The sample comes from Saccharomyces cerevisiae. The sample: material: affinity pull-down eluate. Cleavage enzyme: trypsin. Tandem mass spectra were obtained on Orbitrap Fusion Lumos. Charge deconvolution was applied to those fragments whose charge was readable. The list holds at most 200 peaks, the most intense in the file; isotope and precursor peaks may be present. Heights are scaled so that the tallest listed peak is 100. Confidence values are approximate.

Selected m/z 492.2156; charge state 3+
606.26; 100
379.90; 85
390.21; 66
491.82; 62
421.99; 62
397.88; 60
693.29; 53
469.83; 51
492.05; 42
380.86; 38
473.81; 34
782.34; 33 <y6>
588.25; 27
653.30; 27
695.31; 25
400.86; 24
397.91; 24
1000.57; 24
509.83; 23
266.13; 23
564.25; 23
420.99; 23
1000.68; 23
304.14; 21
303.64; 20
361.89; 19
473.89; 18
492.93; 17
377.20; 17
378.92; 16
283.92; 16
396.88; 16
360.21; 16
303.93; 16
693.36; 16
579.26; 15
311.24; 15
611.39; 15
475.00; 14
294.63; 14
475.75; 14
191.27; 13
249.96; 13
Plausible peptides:
  YDEAITYNEDNK, probability 60%
Neutral mass: 1473.625 Da